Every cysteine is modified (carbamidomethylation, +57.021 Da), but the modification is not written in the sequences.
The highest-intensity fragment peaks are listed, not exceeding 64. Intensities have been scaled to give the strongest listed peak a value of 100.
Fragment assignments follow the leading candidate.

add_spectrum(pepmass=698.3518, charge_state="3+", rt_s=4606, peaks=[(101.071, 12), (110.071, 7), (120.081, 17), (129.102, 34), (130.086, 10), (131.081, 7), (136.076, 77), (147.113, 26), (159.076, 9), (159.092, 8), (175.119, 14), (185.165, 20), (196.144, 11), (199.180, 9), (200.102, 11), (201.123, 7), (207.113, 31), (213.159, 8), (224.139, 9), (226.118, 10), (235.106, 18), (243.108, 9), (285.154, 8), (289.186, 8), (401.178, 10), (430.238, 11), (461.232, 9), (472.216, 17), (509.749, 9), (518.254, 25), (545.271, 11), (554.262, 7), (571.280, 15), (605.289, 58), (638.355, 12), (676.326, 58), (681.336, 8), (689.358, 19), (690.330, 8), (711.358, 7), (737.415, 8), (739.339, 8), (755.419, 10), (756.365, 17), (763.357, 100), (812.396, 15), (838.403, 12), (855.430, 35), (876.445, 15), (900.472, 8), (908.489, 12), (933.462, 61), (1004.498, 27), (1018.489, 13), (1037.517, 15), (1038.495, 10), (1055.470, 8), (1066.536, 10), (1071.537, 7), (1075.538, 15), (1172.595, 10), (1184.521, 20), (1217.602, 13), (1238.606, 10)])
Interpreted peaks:
- Q immonium, 101.07
- y1-H2O, 129.10
- y1-NH3, 130.09
- a2, 131.08
- Y immonium, 136.08
- y1, 147.11
- b2, 159.08
- int. QA, 200.10
- y2-NH3, 201.12
- int. YA-CO, 207.11
- int. YA, 235.11
- int. NQ, 243.11
- int. VQG, 285.15
- y3, 289.19
- b4, 401.18
- y5, 461.23
- b5, 472.22
- y6, 518.25
- b6-NH3, 554.26
- b6, 571.28
- y7, 605.29
- y8, 676.33
- b7-H2O, 681.34
- b8-NH3, 739.34
- b8, 756.37
- y9, 763.36
- b9-NH3, 838.40
- b9, 855.43
- y10, 876.45
- y11, 933.46
- y12, 1004.50
- b10, 1018.49
- b11-H2O, 1071.54
- y13, 1075.54
- b13, 1217.60
- y14, 1238.61
Rank 1: SANQAVQGVYAAGLSASGGDAAK [90%]
Mods: none | Molecular formula: C87H141N27O33 | Theoretical neutral mass: 2092.0185 Da | Share of listed intensity explained: 72% | Bond coverage: 17 of 22 | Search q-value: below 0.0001

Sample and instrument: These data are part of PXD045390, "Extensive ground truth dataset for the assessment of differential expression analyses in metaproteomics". A ground-truth metaproteomics dataset built to benchmark statistical methods for differential protein abundance. Six microbes were grown in biological quadruplicate under one or two conditions (temperature, light, medium, or closely related strains) and their peptides were mixed at defined ratios into three background matrices (mouse feces, sterile corn root, gnotobiotic mouse feces), giving 13 mixes of different complexity in quadruplicate; pure cultures were also measured. The protease used was trypsin. Peptides were fragmented with HCD and the spectra were recorded on Orbitrap Exploris 480.